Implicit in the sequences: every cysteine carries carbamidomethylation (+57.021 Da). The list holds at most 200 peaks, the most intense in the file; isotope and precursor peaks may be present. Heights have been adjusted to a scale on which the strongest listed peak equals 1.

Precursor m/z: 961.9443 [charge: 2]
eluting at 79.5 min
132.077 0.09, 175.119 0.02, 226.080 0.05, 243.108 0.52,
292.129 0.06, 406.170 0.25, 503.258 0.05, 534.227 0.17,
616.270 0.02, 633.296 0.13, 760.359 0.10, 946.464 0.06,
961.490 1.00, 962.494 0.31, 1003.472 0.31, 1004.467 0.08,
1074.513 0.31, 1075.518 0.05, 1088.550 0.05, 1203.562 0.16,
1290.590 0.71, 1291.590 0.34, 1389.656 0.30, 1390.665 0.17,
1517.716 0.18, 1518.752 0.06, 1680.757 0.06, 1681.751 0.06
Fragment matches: 175.119 -> y1, 226.080 -> b2-17, 243.108 -> b2, 292.129 -> internal-QY, 406.170 -> b3, 503.258 -> y4, 534.227 -> b4, 616.270 -> b5-17, 633.296 -> b5, 760.359 -> y6, 946.464 -> y8, 1003.472 -> y9, 1004.467 -> y9 iso1, 1074.513 -> y10, 1075.518 -> y10 iso1, 1203.562 -> y11, 1290.590 -> y12, 1291.590 -> y12 iso1, 1389.656 -> y13, 1390.665 -> y13 iso1, 1517.716 -> y14, 1680.757 -> y15, 1681.751 -> y15 iso1
ID: NQYQVSEAGSVQEAQER, 99%
Chemical formula: C78H123N25O32
Calculated monoisotopic mass: 1921.8766 Da
Error: -1.3 ppm
Protein match: Alginate biosynthesis transcriptional regulatory protein AlgB (PP_4696, Q88DX2)
Observed mass: 1921.874 Da
Stretches of unproven order: N1-Q2, S10-V11, Q12-E13, A14-E16

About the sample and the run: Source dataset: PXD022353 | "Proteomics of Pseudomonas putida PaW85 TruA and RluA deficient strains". Organism(s): Pseudomonas putida KT2440. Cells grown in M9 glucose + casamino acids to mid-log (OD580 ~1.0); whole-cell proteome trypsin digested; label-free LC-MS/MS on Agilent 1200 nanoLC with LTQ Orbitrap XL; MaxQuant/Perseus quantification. The protease here was trypsin. What were the spectra measured on? LTQ Orbitrap XL.